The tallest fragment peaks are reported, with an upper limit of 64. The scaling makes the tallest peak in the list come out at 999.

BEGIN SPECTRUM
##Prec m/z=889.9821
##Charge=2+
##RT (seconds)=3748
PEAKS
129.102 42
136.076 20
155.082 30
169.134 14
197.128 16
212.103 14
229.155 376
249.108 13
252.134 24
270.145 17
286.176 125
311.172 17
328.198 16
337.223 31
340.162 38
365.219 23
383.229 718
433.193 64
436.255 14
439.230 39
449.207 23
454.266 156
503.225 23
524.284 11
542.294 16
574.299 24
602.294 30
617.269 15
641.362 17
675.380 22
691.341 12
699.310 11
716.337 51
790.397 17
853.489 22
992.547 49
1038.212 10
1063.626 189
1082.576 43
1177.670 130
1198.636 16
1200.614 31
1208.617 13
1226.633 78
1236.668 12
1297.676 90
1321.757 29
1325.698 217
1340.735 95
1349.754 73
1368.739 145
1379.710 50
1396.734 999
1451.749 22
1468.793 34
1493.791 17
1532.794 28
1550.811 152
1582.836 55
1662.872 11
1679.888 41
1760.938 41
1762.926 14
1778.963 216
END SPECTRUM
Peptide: VPNQYNPLRGSVAPGPL (confidence 99%)
PTMs: none | Precursor error: +1.2 ppm | Explained intensity: 86% | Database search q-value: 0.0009 | From protein: Neurogenic locus notch homolog protein 1 (NOTCH1, P46531) | Order taken from the database: P7-L8, G10-S11, P16-L17
Peak identities: 136.076 = immonium Y | 155.082 = int PG | 169.134 = a2 | 197.128 = b2 | 212.103 = int PN | 229.155 = y2 | 252.134 = int PGP | 286.176 = y3 | 311.172 = b3 | 340.162 = int PNQ | 365.219 = y4-H2O | 383.229 = y4 | 439.230 = b4 | 454.266 = y5 | 503.225 = int PNQY | 574.299 = a5 | 602.294 = b5 | 617.269 = int PNQYN | 699.310 = b6-NH3 | 716.337 = b6 | 853.489 = y9 | 1063.626 = y11 | 1082.576 = b9 | 1177.670 = y12 | 1198.636 = a11 | 1208.617 = b11-H2O | 1226.633 = b11 | 1325.698 = b12 | 1340.735 = y13 | 1368.739 = a13 | 1379.710 = b13-NH3 | 1396.734 = b13 | 1468.793 = y14 | 1493.791 = b14 | 1532.794 = b15-H2O | 1550.811 = b15 | 1582.836 = y15 | 1662.872 = y16-NH3 | 1679.888 = y16 | 1778.963 = precursor

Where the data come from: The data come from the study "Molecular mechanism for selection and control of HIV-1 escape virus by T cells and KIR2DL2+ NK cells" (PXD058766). The study's record names Homo sapiens and Human immunodeficiency virus 1. Conditions of this sample: strain: CD4.221-C*12:02; material: B lymphoblastoid cells; treatment: HIV-1 NL4-3 PolV472A infection; genotype: virus Pol V472A mutant; time: 3 days post infection; extract: HLA class I peptides (W6/32 immunoprecipitation); fraction: even fraction pool. No protease step here; the peptides were measured undigested. The data come from Q Exactive HF.